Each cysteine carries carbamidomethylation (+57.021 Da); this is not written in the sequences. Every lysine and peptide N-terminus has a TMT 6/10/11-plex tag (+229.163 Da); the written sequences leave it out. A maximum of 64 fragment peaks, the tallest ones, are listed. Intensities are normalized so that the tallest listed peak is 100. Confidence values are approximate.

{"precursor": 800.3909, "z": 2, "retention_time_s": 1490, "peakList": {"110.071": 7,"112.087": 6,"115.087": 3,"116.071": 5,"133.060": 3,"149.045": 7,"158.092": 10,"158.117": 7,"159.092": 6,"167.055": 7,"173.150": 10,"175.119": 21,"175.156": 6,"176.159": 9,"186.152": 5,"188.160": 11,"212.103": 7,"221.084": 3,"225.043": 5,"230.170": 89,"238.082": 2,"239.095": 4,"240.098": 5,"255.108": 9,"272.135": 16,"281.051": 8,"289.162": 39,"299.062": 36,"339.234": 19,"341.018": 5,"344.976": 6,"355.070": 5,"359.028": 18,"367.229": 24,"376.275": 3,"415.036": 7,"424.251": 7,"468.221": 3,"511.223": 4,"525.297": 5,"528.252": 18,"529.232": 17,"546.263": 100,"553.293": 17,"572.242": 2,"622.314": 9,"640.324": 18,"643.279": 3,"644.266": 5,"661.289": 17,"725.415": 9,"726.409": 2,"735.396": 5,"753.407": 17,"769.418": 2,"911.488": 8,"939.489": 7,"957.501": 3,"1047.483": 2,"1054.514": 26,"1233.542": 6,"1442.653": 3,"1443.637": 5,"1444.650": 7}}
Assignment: HGESLWN(+0.98)QENR
Conf.: 0.99
Also possible: none
Mods: deamidation on N7
Cleavages seen: 9 of 10
Species: Mus musculus
Observed mass: 1598.767 Da
Ion assignments:
- H immonium, 110.071
- R-NH3 immonium, 112.087
- y_1-NH3, 158.092
- W immonium, 159.092
- y_1, 175.119
- intact tag, 230.170
- y_2-NH3, 272.135
- y_2, 289.162
- a_1, 339.234
- b_1, 367.229
- b_2, 424.251
- a_3, 525.297
- y_4-H2O, 528.252
- y_4-NH3, 529.232
- y_4, 546.263
- b_3, 553.293
- b_4-H2O, 622.314
- b_4, 640.324
- y_5-H2O, 643.279
- y_5-NH3, 644.266
- y_5, 661.289
- a_5, 725.415
- b_5-H2O, 735.396
- b_5, 753.407
- a_6, 911.488
- b_6, 939.489
- y_8, 1047.483
- b_7, 1054.514
- y_10, 1233.542

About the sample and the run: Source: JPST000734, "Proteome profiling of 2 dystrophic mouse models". The sample under study is from Mus musculus. Experimental condition: strain: C57BL/6 background; material: tibialis anterior muscle; health: mixed: healthy and Duchenne muscular dystrophy models; multiplexed genotypes: wild type, mdx, mdx52 (3 mice each); fraction: IEF fraction 50. The peptides come from proteins digested with trypsin. The fragmentation method was HCD, and the measurements were made on Q Exactive.